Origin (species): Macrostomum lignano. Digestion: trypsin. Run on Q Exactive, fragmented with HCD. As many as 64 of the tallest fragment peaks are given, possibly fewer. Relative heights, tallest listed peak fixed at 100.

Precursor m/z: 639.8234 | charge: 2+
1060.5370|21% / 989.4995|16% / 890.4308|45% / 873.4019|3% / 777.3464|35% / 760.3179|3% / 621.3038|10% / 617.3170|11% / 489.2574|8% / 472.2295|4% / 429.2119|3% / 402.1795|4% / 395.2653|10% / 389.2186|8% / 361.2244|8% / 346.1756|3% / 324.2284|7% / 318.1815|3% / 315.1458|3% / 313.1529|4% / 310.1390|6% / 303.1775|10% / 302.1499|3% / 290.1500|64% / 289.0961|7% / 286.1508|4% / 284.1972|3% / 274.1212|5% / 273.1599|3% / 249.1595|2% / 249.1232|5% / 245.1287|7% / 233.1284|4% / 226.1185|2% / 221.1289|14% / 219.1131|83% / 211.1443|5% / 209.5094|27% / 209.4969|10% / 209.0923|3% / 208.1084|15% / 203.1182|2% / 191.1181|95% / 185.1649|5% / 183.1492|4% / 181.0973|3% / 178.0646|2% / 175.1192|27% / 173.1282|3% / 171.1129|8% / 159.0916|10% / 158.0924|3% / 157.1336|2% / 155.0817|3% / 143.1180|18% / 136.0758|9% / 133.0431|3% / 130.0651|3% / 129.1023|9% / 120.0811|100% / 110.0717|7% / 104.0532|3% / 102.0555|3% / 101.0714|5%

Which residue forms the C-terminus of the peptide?
Arginine, i.e. R.

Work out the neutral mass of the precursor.
First m/z − 1.00728, then × 2: 1277.632 Da.

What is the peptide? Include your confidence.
{"AFAVLC(cam)QWQR": "99%"}

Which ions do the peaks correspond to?
imm Q	101.0714
imm F	120.0811
imm C(cam)	133.0431
int(AV-CO)	143.1180
y1-NH3	158.0924
imm W	159.0916
int(AV)	171.1129
y1	175.1192
a2	191.1181
b2	219.1131
int(LC(cam))	274.1212
int(AVL)	284.1972
y2-NH3	286.1508
int(C(cam)Q)	289.0961
b3	290.1500
y2	303.1775
int(QW)	315.1458
int(FAV)	318.1815
a4	361.2244
b4	389.2186
int(LC(cam)Q)	402.1795
y3-NH3	472.2295
y3	489.2574
y4	617.3170
y5-NH3	760.3179
y5	777.3464
y6-NH3	873.4019
y6	890.4308
y7	989.4995
y8	1060.5370

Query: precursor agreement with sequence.
The calculated m/z comes out at 639.8242, for an error of -1.3 ppm.